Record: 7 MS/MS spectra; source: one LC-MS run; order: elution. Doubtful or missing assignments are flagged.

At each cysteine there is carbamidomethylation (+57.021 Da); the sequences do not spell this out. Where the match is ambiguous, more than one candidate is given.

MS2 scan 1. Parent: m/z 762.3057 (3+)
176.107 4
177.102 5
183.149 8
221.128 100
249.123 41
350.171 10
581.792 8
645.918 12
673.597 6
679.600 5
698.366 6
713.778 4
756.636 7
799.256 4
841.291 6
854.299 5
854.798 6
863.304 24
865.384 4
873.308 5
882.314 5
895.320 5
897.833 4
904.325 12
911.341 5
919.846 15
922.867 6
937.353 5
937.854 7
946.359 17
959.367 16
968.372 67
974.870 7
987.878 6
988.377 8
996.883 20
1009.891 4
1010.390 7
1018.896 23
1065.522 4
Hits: {"TFTPLSECTSEECSQNQTK with a calcium ion in place of two protons (+37.947 Da) (unlocalised)": 0.40}
What each peak is:
mz,ion
221.13,a2
968.37,y16++
249.12,b2
863.30,y14++
1018.90,y17++
959.37,y16-H2O++
919.85,y15++
645.92,y16+++
350.17,b3
1010.39,y17-NH3++
756.64,precursor-NH3+++
854.80,y14-NH3++
854.30,y14-H2O++
911.34,y15-NH3++
679.60,y17+++
1009.89,y17-H2O++
865.38,y7

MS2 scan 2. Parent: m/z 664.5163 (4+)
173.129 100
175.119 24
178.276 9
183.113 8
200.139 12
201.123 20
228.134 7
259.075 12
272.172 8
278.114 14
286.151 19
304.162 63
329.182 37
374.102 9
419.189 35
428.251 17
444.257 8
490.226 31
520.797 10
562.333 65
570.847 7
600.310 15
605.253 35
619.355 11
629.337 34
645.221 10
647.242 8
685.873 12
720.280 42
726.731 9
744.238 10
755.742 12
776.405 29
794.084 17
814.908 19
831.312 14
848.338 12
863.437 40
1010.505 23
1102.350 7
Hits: {"SIQVYNSNNAANYNDDQDDADER plus an aluminium ion in place of three protons (+23.958 Da), site not determined": 0.90}
What each peak is:
mz,ion
173.13,a2
304.16,y2
720.28,y6
329.18,b3
419.19,y3
605.25,y5
490.23,y4
175.12,y1
201.12,b2
286.15,y2-H2O
428.25,b4
278.11,internal YN
831.31,y7-NH3
848.34,y7
200.14,internal QV-CO
183.11,b2-H2O
1102.35,y9
228.13,internal QV

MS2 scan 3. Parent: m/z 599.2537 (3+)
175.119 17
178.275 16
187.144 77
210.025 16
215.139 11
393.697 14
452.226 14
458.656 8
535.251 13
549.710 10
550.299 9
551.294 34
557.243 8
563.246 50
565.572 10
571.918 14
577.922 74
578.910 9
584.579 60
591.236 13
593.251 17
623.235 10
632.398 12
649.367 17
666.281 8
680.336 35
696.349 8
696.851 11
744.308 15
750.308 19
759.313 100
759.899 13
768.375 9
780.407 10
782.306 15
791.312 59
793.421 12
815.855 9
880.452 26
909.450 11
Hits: {"TLGEM[Oxidation]NSESLEVNYR and a calcium ion in place of two protons (+37.947 Da), position not fixed by the fragments": 0.90}
What each peak is:
mz,ion
759.31,y13-CH4SO++
187.14,a2
577.92,precursor-CH4SO+++
791.31,y13++
680.34,y5
551.29,y4
880.45,y7
593.25,precursor-H2O+++
175.12,y1
782.31,y13-H2O++
452.23,y3
793.42,y6
215.14,b2
565.57,y14+++

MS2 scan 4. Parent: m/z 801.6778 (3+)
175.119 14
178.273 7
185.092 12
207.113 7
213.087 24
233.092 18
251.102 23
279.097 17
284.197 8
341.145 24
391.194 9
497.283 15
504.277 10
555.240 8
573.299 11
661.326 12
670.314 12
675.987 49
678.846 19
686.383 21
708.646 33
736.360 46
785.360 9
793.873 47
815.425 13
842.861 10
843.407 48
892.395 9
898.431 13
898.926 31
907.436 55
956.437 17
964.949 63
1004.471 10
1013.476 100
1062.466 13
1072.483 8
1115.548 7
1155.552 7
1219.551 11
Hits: {"YDPDQVDDREQQELS[Phospho]LSER selected as M+1": 0.99}
Chemical formula: C95H149N28O43P
Matched intensity: 72%
What each peak is:
mz,ion
1013.48,y17-H3PO4++
964.95,y16-H3PO4++
907.44,y15-H3PO4++
843.41,y14-H3PO4++
793.87,y13-H3PO4++
736.36,y12-H3PO4++
708.65,y17+++
213.09,internal DP
341.15,internal PDQ
251.10,a2
686.38,y6-H3PO4
678.85,y11-H3PO4++
279.10,b2
175.12,y1
815.43,y7-H3PO4
1062.47,y17++
185.09,internal DP-CO
573.30,y5-H3PO4
504.28,y4
842.86,y13++
391.19,y3
892.40,y14++
555.24,internal PDQVD

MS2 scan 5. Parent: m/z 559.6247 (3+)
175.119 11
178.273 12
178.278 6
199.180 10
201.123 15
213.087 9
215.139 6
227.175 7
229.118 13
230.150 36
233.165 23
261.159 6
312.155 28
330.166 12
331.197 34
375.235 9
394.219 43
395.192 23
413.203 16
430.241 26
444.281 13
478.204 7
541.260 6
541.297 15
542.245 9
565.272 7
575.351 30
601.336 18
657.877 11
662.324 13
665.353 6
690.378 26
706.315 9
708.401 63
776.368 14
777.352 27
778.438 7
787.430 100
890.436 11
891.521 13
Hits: {"DPHQN[Deamidated]IALPDSLLSR": 0.95}
Chemical formula: C72H117N21O25
Matched intensity: 41%
What each peak is:
mz,ion
787.43,y7
394.22,y7++
575.35,y5
777.35,b7
690.38,y6
413.20,internal LPDS
662.32,internal PHQN[Deamidated]IA
890.44,b8
175.12,y1
375.24,y3
213.09,b2
706.32,b6
478.20,b4

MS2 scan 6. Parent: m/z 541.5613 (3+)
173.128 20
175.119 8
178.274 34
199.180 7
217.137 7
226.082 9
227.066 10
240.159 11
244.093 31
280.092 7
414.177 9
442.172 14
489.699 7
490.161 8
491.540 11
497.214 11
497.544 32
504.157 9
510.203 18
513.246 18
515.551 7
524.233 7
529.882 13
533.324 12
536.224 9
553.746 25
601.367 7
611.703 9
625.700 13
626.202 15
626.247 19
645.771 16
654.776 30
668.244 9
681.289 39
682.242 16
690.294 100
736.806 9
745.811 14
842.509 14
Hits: {"DQASDSMSFNELIK with a calcium ion in place of two protons (+37.947 Da); the site is not settled": 0.25}
What each peak is:
mz,ion
690.29,y12++
681.29,y12-H2O++
244.09,b2
654.78,y11++
645.77,y11-H2O++
745.81,y13-NH3++
227.07,b2-NH3
226.08,b2-H2O

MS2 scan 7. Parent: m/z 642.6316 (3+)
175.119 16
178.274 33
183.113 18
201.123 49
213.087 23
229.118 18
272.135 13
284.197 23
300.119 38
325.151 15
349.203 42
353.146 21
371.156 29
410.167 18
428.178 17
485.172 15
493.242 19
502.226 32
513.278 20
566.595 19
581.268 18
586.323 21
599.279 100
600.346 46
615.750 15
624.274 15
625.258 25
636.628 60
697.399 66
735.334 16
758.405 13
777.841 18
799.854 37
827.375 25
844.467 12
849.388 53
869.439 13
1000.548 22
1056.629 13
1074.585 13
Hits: {"EVVEDETELFPPNLTR plus a calcium ion in place of two protons (+37.947 Da), site not determined": 0.40}
What each peak is:
mz,ion
697.40,y6
636.63,precursor-H2O+++
849.39,y14++
201.12,a2
600.35,y5
349.20,y6++
799.85,y13++
566.60,y14+++
229.12,b2
735.33,y12++
175.12,y1
844.47,y7

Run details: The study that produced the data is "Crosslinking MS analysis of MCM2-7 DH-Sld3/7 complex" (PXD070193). The sample was sourced from Saccharomyces cerevisiae. The sample: run type: fraction series; material: purified MCM2-7 double hexamer-Sld3/Sld7 protein complex; treatment: BS3 crosslinking; dose: 5 mM BS3; extract: tryptic peptides, size exclusion enriched crosslinked peptides; fraction: SEC fraction 10. The peptides come from proteins digested with trypsin. Measurements were performed with Orbitrap Fusion Lumos as the instrument.